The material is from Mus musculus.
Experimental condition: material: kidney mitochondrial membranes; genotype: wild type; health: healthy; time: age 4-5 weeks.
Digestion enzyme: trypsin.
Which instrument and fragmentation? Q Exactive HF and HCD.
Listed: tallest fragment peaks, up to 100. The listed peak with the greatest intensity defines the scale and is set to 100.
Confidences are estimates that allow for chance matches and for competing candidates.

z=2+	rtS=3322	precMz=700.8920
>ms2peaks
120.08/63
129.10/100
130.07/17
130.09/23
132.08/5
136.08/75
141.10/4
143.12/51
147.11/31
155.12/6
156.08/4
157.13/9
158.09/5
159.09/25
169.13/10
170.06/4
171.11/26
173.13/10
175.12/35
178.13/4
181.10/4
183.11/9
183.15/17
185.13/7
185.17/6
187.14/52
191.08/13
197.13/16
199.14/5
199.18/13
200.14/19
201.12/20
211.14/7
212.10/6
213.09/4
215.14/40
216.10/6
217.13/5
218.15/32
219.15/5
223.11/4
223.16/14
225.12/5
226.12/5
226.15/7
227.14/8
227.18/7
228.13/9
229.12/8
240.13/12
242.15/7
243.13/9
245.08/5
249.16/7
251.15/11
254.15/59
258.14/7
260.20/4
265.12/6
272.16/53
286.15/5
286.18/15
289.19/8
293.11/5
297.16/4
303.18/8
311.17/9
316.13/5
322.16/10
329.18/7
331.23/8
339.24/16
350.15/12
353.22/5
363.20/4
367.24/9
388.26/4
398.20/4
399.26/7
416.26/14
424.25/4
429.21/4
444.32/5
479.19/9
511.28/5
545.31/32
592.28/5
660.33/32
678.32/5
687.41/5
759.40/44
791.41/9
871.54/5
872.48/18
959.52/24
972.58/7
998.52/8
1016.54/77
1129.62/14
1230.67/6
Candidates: {"GLTLGSLVDEIQR": "99%"}
Formula: C60H105N17O21
Monoisotopic mass: 1399.7671 Da
Error: +1.7 ppm
Share of listed intensity explained: 36%
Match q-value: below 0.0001
Neutral mass: 1399.769 Da
Order taken from the database: G1-L2
Matched peaks: 175.12: y1; 303.18: y2; 416.26: y3; 545.31: y4; 660.33: y5; 759.40: y6; 872.48: y7; 959.52: y8; 1016.54: y9; 1129.62: y10; 1230.67: y11; 171.11: b2; 272.16: b3; 158.09: y1-NH3; 286.15: y2-NH3; 998.52: y9-H2O; 254.15: b3-H2O; 367.24: b4-H2O; 424.25: b5-H2O; 511.28: b6-H2O; 143.12: a2; 240.13: LGS-H2O internal; 258.14: LGS internal